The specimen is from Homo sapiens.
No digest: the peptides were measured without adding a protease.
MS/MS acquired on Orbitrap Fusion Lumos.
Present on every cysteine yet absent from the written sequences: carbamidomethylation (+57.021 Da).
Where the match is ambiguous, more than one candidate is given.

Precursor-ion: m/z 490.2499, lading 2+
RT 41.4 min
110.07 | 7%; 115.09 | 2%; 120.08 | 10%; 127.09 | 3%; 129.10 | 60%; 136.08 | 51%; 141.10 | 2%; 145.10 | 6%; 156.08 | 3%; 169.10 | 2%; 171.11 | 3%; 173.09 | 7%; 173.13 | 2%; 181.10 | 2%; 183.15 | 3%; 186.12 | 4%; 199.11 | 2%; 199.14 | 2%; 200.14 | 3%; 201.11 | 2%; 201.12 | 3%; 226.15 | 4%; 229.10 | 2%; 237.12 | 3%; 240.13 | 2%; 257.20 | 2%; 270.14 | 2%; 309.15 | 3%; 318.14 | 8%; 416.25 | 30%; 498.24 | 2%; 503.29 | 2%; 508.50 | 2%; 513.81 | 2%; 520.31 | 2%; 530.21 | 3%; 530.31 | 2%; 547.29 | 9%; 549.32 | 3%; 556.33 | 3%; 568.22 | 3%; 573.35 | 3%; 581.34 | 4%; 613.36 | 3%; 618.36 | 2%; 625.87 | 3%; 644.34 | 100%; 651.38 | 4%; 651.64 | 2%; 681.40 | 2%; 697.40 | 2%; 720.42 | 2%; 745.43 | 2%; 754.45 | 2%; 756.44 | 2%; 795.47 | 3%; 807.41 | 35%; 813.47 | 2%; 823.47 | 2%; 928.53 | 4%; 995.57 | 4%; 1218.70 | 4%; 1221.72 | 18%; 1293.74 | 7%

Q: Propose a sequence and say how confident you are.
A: ATYPMPTAK
Certainty: almost certain
Not ruled out: nothing close

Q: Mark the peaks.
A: 416.25 -> y4 | 547.29 -> y5 +M | 644.34 -> y6 +P | 807.41 -> y7 +Y | 173.09 -> b2 +AT | 129.10 -> y1-H2O | 200.14 -> y2-H2O | 201.12 -> y2-NH3 | 318.14 -> b3-H2O | 145.10 -> a2 | 171.11 -> int. PT-CO | 181.10 -> int. PT-H2O | 199.11 -> int. PT | 201.11 -> int. PM-CO | 229.10 -> int. PM | 270.14 -> int. PTA | 498.24 -> int. PMPTA | 136.08 -> immonium Y

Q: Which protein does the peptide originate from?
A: Ankyrin repeat domain-containing protein 17 (ANKRD17, O75179), residues 2027 to 2035.

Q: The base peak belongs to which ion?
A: m/z 644.34 corresponds to y6, i.e. the last 6 residues (PMPTAK), charge 1+.

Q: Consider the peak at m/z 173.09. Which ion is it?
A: Ion: b2. m/z: 173.09. Corresponds to the first 2 residues (AT), charge 1+.

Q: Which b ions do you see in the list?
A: b2.